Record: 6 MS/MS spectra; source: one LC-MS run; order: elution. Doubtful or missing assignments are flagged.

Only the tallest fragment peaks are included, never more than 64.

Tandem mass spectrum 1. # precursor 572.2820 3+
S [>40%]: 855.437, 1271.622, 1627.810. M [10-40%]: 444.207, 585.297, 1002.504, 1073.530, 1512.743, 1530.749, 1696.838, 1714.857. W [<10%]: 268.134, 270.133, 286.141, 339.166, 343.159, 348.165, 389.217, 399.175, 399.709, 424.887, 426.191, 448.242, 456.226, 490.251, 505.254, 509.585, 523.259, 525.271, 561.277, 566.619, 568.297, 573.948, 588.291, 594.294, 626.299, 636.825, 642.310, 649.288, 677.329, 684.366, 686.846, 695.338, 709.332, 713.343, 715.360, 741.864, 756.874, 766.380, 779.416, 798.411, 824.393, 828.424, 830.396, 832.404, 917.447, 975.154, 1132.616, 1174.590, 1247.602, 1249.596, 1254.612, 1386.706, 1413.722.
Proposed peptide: SPTGTPTAFGNVHSVDK
Probability correct: 99%
Elemental formula: C74H115N21O26
Intensity explained: 69%
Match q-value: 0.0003
Protein match: Outer membrane protein beta-barrel domain-containing protein (Fjoh_1311, A5FKD0)
Position in protein: 180-196
Precursor neutral mass: 1713.824 Da
Peak annotations:
- 448.242: y4+
- 585.297: y5+ +H
- 684.366: y6+ +V
- 798.411: y7+ +N
- 399.709: y7++
- 855.437: y8+ +G
- 1002.504: y9+ +F
- 1073.530: y10+ +A
- 1174.590: y11+ +T
- 1271.622: y12+ +P
- 686.846: y13++ +T
- 715.360: y14++ +G
- 1530.749: y15+ +T
- 1627.810: y16+ +P
- 286.141: b3+ +SPT
- 343.159: b4+ +G
- 444.207: b5+ +T
- 642.310: b7+ +PT
- 713.343: b8+ +A
- 917.447: b10+ +FG
- 1254.612: y12-NH3+
- 1512.743: y15-H2O+
- 756.874: y15-H2O++
- 268.134: b3-H2O+
- 426.191: b5-H2O+
- 523.259: b6-H2O+
- 695.338: b8-H2O+
- 1249.596: b13-H2O+
- 566.619: prec-NH3+++

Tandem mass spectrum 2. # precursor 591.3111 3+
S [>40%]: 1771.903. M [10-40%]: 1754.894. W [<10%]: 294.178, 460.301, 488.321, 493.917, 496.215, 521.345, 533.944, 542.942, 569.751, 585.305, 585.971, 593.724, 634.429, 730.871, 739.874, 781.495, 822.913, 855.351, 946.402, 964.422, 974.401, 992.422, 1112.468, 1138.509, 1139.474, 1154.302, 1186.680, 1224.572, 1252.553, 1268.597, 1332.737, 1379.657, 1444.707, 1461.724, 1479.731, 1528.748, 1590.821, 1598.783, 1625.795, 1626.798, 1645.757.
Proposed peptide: QAE(-18.01)EEREHFLKVFK
Probability correct: 35%
Competing matches: QAEE(-18.01)EREHFLKVFK, probability 35%; QAEEE(-18.01)REHFLKVFK, probability 10%; QAEEERE(-18.01)HFLKVFK, probability 5%
Protein match: Ferritin (SAMN05444388_109126, A0A1M5S586)
Position in protein: 55-68
Precursor neutral mass: 1770.911 Da
Peak annotations for the first candidate:
- 294.178: y2+ +FK
- 521.345: y4+ +KV
- 634.429: y5+ +L
- 781.495: y6+ +F
- 1332.737: y10+
- 496.215: b8++
- 1138.509: b9+ +F
- 569.751: b9++
- 1379.657: b11+ +LK
- 739.874: b12++ +V
- 1625.795: b13+ +F
- 1186.680: y9-NH3+
- 1626.798: y13-NH3+
- 974.401: b8-NH3+
- 1461.724: b12-NH3+
- 730.871: b12-H2O++
- 585.305: prec-H2O+++
- 1771.903: prec+
- 488.321: internal-FLKV

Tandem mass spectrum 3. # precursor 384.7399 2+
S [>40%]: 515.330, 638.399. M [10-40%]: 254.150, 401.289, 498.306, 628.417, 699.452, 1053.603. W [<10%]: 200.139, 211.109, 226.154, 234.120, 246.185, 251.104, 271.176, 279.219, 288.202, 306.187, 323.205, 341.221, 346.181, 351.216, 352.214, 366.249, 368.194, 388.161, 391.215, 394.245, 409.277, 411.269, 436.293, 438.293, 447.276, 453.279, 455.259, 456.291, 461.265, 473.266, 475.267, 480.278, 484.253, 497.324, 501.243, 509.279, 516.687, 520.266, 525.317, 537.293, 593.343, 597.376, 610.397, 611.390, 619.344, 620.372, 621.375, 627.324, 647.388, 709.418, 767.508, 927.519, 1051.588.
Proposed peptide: KAAD(-18.01)ILR
Probability correct: 85%
Elemental formula: C34H61N11O9
Intensity explained: 22%
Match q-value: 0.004
Protein match: histidine kinase (BKM63_00230, A0A1J7BYG3)
Position in protein: 161-167
Precursor neutral mass: 767.465 Da
Peak annotations:
- 288.202: y2+ +LR
- 401.289: y3+ +I
- 498.306: y4+ +D(-18.01)
- 200.139: b2+ +KA
- 271.176: b3+ +A
- 368.194: b4+ +D(-18.01)
- 254.150: b3-NH3+

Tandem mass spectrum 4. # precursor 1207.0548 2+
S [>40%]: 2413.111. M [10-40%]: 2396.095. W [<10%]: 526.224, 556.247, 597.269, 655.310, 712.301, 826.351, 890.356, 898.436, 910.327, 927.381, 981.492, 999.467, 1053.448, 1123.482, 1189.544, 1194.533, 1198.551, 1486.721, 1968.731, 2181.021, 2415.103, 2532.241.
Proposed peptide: AYYQADNTPVAGYTAATVYMDK
Probability correct: 90%
Elemental formula: C108H157N25O36S
Intensity explained: 78%
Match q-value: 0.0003
Protein match: TonB-dependent Receptor Plug Domain (SAMN05444388_10978, A0A1M5S0F2)
Position in protein: 772-793
Precursor neutral mass: 2412.095 Da
Peak annotations:
- 556.247: y4+
- 655.310: y5+ +V
- 898.436: y8+ +AAT
- 999.467: y9+ +T
- 1486.721: y14+
- 526.224: b4+
- 597.269: b5+ +A
- 712.301: b6+ +D
- 826.351: b7+ +N
- 927.381: b8+ +T
- 1194.533: b11+ +PVA
- 1198.551: prec-NH3++
- 2413.111: prec+

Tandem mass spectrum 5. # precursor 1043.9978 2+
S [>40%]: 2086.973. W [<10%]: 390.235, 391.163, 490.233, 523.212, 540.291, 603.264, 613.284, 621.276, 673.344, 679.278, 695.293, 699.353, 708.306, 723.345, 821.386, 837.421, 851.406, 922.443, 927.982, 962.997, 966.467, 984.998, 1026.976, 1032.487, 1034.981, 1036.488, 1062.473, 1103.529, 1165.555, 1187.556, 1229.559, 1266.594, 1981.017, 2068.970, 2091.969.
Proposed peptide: FGGEVMSLTQAQ(+0.98)NDAFGVSK
Probability correct: 75%
Competing matches: FGGEVMSLTQAQN(+0.98)DAFGVSK, probability 15%
Protein match: TonB-linked outer membrane protein, SusC/RagA family (SAMN05444388_10228, A0A1M5IBV6)
Position in protein: 865-884
Precursor neutral mass: 2085.981 Da
Peak annotations for the first candidate:
- 390.235: y4+
- 837.421: y8+
- 966.467: y9+ +Q(+0.98)
- 1165.555: y11+ +QA
- 1266.594: y12+ +T
- 391.163: b4+
- 490.233: b5+ +V
- 621.276: b6+ +M
- 708.306: b7+ +S
- 821.386: b8+ +L
- 922.443: b9+ +T
- 603.264: b6-H2O+
- 1032.487: b10-H2O+
- 1103.529: b11-H2O+
- 1034.981: prec-H2O++

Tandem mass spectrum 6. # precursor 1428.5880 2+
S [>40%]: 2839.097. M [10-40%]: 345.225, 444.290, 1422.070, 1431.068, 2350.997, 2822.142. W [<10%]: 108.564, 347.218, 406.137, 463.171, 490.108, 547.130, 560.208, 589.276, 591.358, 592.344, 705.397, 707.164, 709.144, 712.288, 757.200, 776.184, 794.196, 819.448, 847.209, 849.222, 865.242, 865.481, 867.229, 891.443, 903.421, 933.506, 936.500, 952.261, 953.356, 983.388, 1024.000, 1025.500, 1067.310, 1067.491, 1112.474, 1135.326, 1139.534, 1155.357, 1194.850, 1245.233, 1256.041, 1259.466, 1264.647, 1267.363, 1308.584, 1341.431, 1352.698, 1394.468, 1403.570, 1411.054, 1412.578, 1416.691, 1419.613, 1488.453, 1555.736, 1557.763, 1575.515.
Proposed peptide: C(+57.02)DAC(+57.02)GC(+57.02)SASGGSMGFSSMLNNNFVGLR
Probability correct: 90%
Elemental formula: C113H178N36O41S5
Intensity explained: 11%
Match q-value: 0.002
Precursor neutral mass: 2855.161 Da
Peak annotations:
- 345.225: y3+ +GLR
- 444.290: y4+ +V
- 591.358: y5+ +F
- 705.397: y6+ +N
- 819.448: y7+ +N
- 933.506: y8+ +N
- 1264.647: y11+ +SML

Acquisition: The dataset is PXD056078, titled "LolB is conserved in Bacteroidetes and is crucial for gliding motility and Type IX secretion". Sample: Flavobacterium johnsoniae. Protein cleavage by trypsin. The peptides were measured on timsTOF Pro.